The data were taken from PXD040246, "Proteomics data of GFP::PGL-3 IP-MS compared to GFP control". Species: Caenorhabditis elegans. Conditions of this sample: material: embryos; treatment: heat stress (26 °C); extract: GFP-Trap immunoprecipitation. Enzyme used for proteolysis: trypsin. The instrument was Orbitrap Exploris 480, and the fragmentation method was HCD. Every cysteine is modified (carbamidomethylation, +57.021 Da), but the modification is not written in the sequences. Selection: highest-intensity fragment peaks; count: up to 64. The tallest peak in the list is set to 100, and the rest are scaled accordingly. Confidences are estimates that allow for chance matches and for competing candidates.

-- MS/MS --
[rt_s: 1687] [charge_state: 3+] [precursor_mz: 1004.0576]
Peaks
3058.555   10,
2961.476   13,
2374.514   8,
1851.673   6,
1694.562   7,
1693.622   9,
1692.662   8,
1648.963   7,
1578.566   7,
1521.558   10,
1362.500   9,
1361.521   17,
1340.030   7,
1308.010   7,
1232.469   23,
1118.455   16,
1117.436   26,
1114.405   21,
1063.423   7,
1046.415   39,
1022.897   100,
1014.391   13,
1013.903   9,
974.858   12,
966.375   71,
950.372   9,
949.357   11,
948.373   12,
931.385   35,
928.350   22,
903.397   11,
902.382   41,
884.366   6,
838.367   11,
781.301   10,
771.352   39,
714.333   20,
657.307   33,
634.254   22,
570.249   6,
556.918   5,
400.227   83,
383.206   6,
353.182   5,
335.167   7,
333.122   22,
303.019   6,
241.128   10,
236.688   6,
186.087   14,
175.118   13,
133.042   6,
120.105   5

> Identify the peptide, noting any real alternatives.
GAGM[Oxidation]PGM[Oxidation]FGGAPPSAGGGCEDADCGGPCPGAR - 0.99

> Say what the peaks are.
C(cam) immonium = 133.042, y1 = 175.118, b3 = 186.087, b4 = 333.122, internal APPS = 353.182, y4-NH3 = 383.206, y4 = 400.227, y6 = 657.307, y7 = 714.333, y8 = 771.352, b8 = 781.301, b11-CH4SO = 902.382, y9 = 931.385, b11-H2O = 948.373, b11 = 966.375, y21-H2O++ = 1013.903, y21-NH3++ = 1014.391, y21++ = 1022.897, y10 = 1046.415, b12 = 1063.423, y11 = 1117.436, y12 = 1232.469, y13 = 1361.521, y14 = 1521.558, y15 = 1578.566